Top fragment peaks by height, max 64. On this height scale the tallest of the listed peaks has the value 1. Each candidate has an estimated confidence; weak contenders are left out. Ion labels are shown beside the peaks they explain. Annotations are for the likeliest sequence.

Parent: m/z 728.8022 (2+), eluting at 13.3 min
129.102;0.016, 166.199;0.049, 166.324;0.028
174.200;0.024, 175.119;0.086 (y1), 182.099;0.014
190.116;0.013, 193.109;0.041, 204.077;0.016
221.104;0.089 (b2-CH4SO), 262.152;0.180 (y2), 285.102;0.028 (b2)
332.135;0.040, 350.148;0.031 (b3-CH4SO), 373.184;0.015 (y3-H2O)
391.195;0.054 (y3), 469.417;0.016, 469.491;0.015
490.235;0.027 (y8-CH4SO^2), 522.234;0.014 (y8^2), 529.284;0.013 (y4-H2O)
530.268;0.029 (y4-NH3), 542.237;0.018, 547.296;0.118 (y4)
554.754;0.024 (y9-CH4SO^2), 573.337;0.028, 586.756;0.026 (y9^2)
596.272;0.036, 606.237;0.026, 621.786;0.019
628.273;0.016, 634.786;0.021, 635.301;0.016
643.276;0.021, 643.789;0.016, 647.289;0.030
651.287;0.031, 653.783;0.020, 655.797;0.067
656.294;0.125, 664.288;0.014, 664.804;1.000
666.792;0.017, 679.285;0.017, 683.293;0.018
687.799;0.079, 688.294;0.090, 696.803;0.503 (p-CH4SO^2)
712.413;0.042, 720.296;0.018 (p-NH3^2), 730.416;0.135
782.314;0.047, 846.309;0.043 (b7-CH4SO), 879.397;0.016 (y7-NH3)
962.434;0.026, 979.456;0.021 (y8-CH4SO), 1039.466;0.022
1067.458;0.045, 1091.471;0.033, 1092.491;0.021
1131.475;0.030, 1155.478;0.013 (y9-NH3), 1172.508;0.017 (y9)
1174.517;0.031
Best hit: HM(ox)EM(ox)YADRESR - almost certain, 99%
Modifications: oxidation on M2 and oxidation on M4
Chemical formula: C57H89N19O22S2
Mass error: +1.9 ppm
Intensity explained: 36%
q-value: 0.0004
Source protein: Acetyl-CoA carboxylase 1 (ACACA, Q13085)
Protein positions: 2104-2114
Organism: Homo sapiens
Observed mass: 1455.590 Da
Order not fixed by the main ion series: H1-M2, M4-D7

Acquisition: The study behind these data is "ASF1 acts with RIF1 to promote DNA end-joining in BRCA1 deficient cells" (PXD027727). Sample origin: Homo sapiens. Digestion protease: trypsin. Note that the data were acquired on Q Exactive HF with HCD fragmentation.